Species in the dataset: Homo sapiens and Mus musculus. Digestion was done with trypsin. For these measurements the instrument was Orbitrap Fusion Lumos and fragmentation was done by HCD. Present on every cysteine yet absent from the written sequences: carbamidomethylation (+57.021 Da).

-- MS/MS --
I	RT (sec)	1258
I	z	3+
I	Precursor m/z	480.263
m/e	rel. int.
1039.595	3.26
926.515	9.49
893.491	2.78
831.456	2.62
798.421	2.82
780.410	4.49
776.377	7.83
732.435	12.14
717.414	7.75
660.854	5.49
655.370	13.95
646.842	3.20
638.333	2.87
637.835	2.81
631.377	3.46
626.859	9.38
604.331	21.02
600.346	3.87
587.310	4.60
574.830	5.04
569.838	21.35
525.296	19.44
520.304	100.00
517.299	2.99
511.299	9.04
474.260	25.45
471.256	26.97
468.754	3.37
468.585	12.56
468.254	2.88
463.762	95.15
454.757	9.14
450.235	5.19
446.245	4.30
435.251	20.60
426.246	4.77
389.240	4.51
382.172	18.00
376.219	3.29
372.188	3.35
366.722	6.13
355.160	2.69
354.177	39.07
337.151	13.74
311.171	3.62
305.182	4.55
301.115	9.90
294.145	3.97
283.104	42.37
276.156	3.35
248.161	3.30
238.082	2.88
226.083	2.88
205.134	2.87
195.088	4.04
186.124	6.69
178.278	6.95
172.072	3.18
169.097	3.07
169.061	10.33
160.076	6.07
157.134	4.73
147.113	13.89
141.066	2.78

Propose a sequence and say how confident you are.
EGNVLGHSRIAGTK
Conf.: 0.99

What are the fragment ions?
147.113 y1; 248.161 y2; 305.182 y3; 376.219 y4; 732.435 y7; 366.722 y7++; 435.251 y8++; 926.515 y9; 463.762 y9++; 1039.595 y10; 520.304 y10++; 569.838 y11++; 626.859 y12++; 655.370 y13++; 301.115 b3; 354.177 b7++; 646.842 b13++; 426.246 y8-H2O++; 454.757 y9-H2O++; 511.299 y10-H2O++; 169.061 b2-H2O; 283.104 b3-H2O; 382.172 b4-H2O; 587.310 b12-H2O++; 637.835 b13-H2O++; 474.260 precursor-H2O+++; 172.072 int GN; 195.088 int GH; 638.333 b13-H2O++ M+1

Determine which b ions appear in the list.
b3, b7 and b13.

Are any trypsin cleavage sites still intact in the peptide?
1, after R9.

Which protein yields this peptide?
Sideroflexin-4 (SFXN4, Q6P4A7, Homo sapiens), residues 231 to 244.

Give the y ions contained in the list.
y1, y2, y3, y4, y7, y8, y9, y10, y11, y12 and y13.